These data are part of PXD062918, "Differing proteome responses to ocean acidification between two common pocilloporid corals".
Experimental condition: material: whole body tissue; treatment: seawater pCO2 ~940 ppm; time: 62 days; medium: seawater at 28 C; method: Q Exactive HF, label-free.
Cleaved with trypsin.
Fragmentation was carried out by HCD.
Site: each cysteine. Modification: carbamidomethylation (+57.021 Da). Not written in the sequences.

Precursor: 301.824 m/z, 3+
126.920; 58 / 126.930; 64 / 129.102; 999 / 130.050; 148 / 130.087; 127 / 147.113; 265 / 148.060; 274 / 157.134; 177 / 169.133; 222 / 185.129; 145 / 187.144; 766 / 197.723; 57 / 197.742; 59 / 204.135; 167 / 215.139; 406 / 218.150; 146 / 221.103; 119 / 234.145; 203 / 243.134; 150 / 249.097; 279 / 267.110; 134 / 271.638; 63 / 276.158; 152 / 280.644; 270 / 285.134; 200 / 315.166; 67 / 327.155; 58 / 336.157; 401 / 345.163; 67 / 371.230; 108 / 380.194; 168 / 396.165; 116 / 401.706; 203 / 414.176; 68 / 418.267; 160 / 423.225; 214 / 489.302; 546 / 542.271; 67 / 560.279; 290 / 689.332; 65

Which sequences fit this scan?
TLEHFKE (99%)

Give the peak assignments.
| m/z | ion |
|---|---|
| 130.050 | y1-H2O |
| 148.060 | y1 |
| 187.144 | a2 |
| 215.139 | b2 |
| 243.134 | LE internal |
| 249.097 | EH-H2O internal |
| 267.110 | EH internal |
| 271.638 | y4-H2O(2+) |
| 276.158 | y2 |
| 280.644 | y4(2+) |
| 285.134 | HF internal |
| 336.157 | y5-H2O(2+) |
| 345.163 | y5(2+) |
| 380.194 | LEH internal |
| 396.165 | EHF-H2O internal |
| 401.706 | y6(2+) |
| 414.176 | EHF internal |
| 423.225 | y3 |
| 542.271 | y4-H2O |
| 560.279 | y4 |
| 689.332 | y5 |

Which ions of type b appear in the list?
b2.

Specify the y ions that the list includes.
y1, y2, y3, y4, y5 and y6.

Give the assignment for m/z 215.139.
m/z 215.139 is assigned as b2, that is, the first 2 residues (TL), charge 1+.